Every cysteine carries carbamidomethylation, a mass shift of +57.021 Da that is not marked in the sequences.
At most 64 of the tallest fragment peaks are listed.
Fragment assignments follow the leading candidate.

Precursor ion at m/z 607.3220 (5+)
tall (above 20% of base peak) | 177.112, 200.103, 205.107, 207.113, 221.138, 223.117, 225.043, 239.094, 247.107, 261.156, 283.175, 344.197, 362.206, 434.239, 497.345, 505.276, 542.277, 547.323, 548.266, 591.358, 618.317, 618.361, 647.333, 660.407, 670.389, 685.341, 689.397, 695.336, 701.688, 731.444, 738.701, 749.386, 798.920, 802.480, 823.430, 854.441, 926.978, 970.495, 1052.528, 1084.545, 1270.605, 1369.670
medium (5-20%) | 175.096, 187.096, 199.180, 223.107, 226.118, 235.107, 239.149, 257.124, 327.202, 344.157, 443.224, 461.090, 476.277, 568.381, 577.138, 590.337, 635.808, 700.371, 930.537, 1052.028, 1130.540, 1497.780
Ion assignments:
m/z 200.10: internal-AQ
m/z 207.11: a2
m/z 235.11: b2
m/z 257.12: internal-GAQ
m/z 261.16: y2
m/z 344.16: internal-SGAQ
m/z 344.20: y3-18
m/z 362.21: y3
m/z 434.24: b4
m/z 547.32: b5
m/z 548.27: y5
m/z 618.32: y17^3
m/z 635.81: y11^2
m/z 647.33: y18^3
m/z 660.41: b6
m/z 685.34: y12^2
m/z 695.34: y6
m/z 701.69: y19^3
m/z 731.44: b7
m/z 749.39: y13^2
m/z 798.92: y14^2
m/z 802.48: b8
m/z 823.43: y7
m/z 854.44: y15-17^2
m/z 926.98: y17^2
m/z 930.54: b9
m/z 970.50: y8
m/z 1052.03: y19^2
m/z 1052.53: y19^2 13C
m/z 1084.55: y9
m/z 1270.61: y11
m/z 1369.67: y12
m/z 1497.78: y13
Peptide call: AYKALIAAQYSGAQVKVADNFKFGETNK, probability 99%
Formula: C138H214N36O41
Calculated mass: 3031.5767 Da
Precursor error: -1.0 ppm
Matched intensity: 60%
From protein: Elongation factor 1-gamma (eEF1gamma, Q9NJH0)
Organism: Drosophila melanogaster
Order taken from the database: A1-Y2, K3-A4, G12-Q14, A18-D19, G24-E25, N27-K28

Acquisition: The sample analysed here came from Drosophila melanogaster. Recorded for this sample: material: ovary; extract: streptavidin-enriched biotinylated peptides. Peptides were generated by digestion with trypsin. For these measurements the instrument was Orbitrap Eclipse and fragmentation was done by HCD.